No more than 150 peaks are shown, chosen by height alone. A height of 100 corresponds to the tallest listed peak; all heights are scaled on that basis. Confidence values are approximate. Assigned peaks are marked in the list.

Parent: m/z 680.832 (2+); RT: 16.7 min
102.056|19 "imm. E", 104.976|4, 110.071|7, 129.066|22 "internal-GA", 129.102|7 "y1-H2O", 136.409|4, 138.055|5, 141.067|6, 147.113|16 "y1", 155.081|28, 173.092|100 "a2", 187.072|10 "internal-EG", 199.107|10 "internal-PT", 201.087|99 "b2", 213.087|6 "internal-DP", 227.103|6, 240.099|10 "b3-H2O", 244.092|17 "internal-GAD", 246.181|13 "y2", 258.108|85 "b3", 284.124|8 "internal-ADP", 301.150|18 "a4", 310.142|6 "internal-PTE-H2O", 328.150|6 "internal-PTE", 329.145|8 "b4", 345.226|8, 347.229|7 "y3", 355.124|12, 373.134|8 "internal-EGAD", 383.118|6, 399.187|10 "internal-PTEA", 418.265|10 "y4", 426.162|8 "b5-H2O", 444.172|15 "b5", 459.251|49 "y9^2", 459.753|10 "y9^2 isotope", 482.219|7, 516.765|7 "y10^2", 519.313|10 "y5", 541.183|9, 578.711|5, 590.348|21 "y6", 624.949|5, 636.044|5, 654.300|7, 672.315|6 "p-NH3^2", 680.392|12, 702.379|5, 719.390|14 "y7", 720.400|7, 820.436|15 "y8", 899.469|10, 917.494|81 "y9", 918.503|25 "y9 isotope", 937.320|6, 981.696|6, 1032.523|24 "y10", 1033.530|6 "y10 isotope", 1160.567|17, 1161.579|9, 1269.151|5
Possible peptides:
1) AEGADPTEATATVK (0.99)
Modified residues: none; Calculated monoisotopic mass: 1359.6518 Da; Explained intensity: 79%; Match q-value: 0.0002; Observed mass: 1359.649 Da; Residues whose order the peaks leave open: A1-E2

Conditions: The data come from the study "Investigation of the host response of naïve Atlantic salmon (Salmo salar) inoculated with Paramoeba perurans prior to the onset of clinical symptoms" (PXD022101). Source organism: Salmo salar. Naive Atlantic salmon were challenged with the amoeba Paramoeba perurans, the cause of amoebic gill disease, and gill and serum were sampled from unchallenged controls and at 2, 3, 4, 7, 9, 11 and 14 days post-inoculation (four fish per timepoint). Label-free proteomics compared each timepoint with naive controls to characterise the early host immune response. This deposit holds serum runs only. Recorded for this sample: material: blood serum. Protease: trypsin. MS instrument: Q Exactive | fragmentation: HCD.